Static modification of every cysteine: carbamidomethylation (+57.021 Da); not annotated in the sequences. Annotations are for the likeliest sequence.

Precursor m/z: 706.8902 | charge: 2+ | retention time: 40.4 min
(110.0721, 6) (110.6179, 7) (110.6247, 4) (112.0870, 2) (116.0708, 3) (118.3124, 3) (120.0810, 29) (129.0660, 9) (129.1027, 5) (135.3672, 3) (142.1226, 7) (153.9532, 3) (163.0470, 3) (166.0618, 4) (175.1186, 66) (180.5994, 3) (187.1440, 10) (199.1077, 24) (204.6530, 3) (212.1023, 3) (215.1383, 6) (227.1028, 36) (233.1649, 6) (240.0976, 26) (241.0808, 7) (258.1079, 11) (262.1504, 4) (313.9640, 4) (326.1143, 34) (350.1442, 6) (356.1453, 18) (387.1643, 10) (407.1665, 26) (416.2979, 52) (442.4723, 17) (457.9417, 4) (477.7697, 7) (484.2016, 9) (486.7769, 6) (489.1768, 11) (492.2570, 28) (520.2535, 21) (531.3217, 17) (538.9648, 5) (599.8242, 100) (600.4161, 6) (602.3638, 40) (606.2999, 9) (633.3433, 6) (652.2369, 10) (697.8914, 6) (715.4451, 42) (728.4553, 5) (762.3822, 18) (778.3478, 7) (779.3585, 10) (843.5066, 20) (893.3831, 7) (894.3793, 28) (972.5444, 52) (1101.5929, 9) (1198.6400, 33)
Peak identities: y1 at 175.1186; y3 at 416.2979; y4 at 531.3217; y5 at 602.3638; y6 at 715.4451; y7 at 843.5066; y8 at 972.5444; y8^2 at 486.7769; y9 at 1101.5929; y10 at 1198.6400; y10^2 at 599.8242; b2 at 215.1383; y8-H2O^2 at 477.7697; a2 at 187.1440; precursor-H2O^2 at 697.8914; int. TP at 199.1077; int. PE at 227.1028; int. EQ-H2O at 240.0976; int. EQ at 258.1079; int. PEE at 356.1453; int. PEEQ at 484.2016; Imm-R-NH3 at 112.0870
Sequences that fit:
1. LTPEEQLADKLR: 99%
Modifications: none | Chemical formula: C61H105N17O21 | Matched intensity: 61% | Bonds covered: 9 of 11 | Source protein: Eukaryotic translation initiation factor 3 subunit J (EIF3J, O75822) | Protein's organism: Homo sapiens | Neutral mass: 1411.766 Da

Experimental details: Sample organism: Homo sapiens. Fragmentation used: HCD.